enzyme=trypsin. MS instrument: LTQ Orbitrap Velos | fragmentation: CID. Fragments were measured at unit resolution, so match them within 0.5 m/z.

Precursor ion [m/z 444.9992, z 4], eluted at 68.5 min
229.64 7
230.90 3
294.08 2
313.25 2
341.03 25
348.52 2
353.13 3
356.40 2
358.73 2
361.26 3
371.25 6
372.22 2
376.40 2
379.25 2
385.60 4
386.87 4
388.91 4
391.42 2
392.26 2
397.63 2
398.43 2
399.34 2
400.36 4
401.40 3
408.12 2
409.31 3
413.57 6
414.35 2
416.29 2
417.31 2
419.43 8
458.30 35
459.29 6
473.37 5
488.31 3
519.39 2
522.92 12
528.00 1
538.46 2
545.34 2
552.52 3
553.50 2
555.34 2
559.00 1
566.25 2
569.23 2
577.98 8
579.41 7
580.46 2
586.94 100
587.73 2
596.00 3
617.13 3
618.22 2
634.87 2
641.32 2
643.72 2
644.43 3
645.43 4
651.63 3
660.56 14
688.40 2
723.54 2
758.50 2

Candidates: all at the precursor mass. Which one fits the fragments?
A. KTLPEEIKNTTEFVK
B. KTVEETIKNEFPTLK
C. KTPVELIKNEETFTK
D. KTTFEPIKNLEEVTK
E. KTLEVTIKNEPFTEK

Result: B, KTVEETIKNEFPTLK.

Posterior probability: 98%
What each peak is:
y3	361.26
y9^2+	545.34
y10^2+	596.00
b10^2+	586.94
b10-H2O^2+	577.98
y4 or b4	458.30
y11^2+ or b11^2+	660.56